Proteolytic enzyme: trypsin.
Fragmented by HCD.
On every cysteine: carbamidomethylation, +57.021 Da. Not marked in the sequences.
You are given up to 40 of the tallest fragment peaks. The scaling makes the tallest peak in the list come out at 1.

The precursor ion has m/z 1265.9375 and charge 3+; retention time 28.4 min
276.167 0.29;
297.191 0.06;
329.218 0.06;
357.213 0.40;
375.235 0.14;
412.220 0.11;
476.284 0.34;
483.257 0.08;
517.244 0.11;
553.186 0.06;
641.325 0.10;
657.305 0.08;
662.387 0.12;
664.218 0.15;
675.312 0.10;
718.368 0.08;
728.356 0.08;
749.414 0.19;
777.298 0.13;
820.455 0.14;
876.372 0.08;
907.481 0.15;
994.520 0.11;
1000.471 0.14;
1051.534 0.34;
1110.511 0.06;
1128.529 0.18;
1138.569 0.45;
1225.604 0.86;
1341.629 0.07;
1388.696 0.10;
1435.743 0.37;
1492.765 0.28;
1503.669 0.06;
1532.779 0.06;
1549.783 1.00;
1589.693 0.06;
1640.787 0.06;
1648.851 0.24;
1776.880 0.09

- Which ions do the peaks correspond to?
  276.167 y2; 375.235 y3; 476.284 y4; 662.387 y6; 749.414 y7; 820.455 y8; 907.481 y9; 994.520 y10; 1051.534 y11; 1138.569 y12; 1225.604 y13; 1435.743 y15; 718.368 y15^2+; 1492.765 y16; 1549.783 y17; 1648.851 y18; 1776.880 y19; 1388.696 y31^2+; 357.213 b3; 517.244 b4; 675.312 b6; 1589.693 b15; 1532.779 y17-NH3; 657.305 b6-H2O; 329.218 a3; 412.220 internal PADK; 483.257 internal PADKA

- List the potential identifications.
  [Carbamyl]-TVLCGTCGQPADKASASGSGAQVGGPISSGSSASSVTVTR
Match probability: 99%
Not ruled out: none close

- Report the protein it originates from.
  Prelamin-A/C (LMNA, P02545), residues 585 to 624.

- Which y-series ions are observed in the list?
  y2, y3, y4, y6, y7, y8, y9, y10, y11, y12, y13, y15, y16, y17, y18, y19 and y31.

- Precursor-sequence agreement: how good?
  Calculated m/z: 1265.9339; error: +2.8 ppm.

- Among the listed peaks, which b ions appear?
  b3, b4, b6 and b15.